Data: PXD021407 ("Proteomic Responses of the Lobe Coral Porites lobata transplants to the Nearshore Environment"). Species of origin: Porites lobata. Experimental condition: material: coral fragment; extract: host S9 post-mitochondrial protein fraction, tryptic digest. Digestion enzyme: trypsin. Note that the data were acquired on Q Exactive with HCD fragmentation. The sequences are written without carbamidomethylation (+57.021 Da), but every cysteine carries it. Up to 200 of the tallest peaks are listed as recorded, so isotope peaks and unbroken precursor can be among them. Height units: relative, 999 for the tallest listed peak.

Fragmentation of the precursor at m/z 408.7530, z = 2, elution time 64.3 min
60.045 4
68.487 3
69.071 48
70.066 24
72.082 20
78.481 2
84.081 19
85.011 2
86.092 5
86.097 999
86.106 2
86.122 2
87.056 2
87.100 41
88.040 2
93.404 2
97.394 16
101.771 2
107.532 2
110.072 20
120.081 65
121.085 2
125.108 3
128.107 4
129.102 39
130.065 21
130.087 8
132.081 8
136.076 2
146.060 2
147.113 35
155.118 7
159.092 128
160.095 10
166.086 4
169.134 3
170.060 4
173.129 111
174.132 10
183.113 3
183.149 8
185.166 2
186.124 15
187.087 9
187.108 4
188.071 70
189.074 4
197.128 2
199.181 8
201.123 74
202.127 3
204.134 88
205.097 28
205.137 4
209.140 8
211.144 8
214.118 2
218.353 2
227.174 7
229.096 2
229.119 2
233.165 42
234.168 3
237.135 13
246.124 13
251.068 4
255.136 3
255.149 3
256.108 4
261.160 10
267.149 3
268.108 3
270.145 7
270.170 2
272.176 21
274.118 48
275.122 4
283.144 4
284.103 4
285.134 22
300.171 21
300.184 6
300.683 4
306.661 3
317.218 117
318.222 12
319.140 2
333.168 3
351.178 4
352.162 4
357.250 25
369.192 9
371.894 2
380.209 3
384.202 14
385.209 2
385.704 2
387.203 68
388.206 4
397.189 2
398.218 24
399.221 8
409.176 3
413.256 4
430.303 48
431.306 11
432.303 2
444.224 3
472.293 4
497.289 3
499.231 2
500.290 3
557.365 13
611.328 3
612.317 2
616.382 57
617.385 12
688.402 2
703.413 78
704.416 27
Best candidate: ISWLLGK - 99%
Modifications: none
Calculated monoisotopic mass: 815.4905 Da
Mass error: +1.1 ppm
From protein: THAP4-like heme-binding domain-containing protein (PLOB_00013631, A0ABN8NH87)
Position in protein: 42-48
Taxon: Porites lobata
Measured neutral mass: 815.491 Da
Residues the ladder does not order: none
Peak annotations: y1 +K at 147.113, y2 +G at 204.134, y3 +L at 317.218, y4 +L at 430.303, y5 +W at 616.382, y6 +S at 703.413, b2 +IS at 201.123, b3 +W at 387.203, b4 +L at 500.290, y1-H2O at 129.102, y1-NH3 at 130.087, y2-H2O at 186.124, y2-NH3 at 187.108, y5-NH3++ at 300.184, b2-H2O at 183.113, b3-H2O at 369.192, a2 at 173.129, a4 at 472.293, int. LL-CO at 199.181, int. LL at 227.174, int. SW-CO at 246.124, int. SW-H2O at 256.108, int. WL-CO at 272.176, int. SW at 274.118, int. WL at 300.171, int. WLL at 413.256, imm(S) at 60.045, imm(K-NH3) at 84.081, imm(L/I) at 86.097, imm(W) at 159.092, imm(W) 13C at 160.095, a2 13C at 174.132, b2 13C at 202.127, y2 13C at 205.137, int. SW 13C at 275.122, y5-NH3++ 13C at 300.683, y3 13C at 318.222, b3 13C at 388.206, y4 13C at 431.306, y5 13C at 617.385, y6 13C at 704.416